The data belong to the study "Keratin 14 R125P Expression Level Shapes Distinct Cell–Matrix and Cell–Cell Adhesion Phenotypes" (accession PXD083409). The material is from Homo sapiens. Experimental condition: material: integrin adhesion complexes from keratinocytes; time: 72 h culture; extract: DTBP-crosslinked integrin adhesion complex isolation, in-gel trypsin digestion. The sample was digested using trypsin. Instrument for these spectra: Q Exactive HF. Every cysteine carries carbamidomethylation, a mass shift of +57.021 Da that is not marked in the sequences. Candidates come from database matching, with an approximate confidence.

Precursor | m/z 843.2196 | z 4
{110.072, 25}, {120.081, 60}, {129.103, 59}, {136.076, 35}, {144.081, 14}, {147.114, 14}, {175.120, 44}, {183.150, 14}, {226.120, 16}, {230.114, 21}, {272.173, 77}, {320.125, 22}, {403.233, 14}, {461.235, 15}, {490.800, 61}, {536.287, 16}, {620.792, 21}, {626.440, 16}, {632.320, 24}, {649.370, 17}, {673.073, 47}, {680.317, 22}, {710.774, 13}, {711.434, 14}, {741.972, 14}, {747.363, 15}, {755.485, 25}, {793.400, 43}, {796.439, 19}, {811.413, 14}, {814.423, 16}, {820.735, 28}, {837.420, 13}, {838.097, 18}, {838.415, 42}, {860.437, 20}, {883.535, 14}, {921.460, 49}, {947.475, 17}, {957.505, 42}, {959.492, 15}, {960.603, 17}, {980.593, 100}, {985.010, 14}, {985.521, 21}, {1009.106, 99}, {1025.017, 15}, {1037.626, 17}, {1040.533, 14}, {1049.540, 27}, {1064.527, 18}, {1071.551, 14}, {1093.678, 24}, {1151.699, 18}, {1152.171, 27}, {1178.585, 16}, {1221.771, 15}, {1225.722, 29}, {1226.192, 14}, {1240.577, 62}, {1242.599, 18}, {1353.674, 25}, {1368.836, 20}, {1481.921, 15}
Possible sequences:
* TQANHGALQFGDIPTSHLLFKLPQELLKPR, probability 99%
Modified residues: none; Formula: C154H245N43O42; Theoretical neutral mass: 3368.8357 Da; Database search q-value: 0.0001; Protein's organism: Homo sapiens; Observed mass: 3368.849 Da; Residues whose order the peaks leave open: T1-Q2, A3-A7, F10-D12, P14-L18, L26-K28
Identified fragments: 980.593 = y8+, 1009.106 = y17++, 272.173 = y2+, 1240.577 = b12+, 490.800 = y8++, 120.081 = imm(F), 921.460 = b9+, 673.073 = y17+++, 175.120 = y1+, 793.400 = b8+, 1353.674 = b13+, 110.072 = imm(H), 755.485 = y6+, 1093.678 = y9+, 680.317 = b7+, 320.125 = FGD internal, 620.792 = b12++, 230.114 = b2+, 1368.836 = y11+, 649.370 = PTSHLL internal, 536.287 = PTSHL internal, 226.120 = PQ internal, 626.440 = y5+, 1481.921 = y12+, 461.235 = b9++, 1221.771 = y10+, 883.535 = y7+, 710.774 = y18+++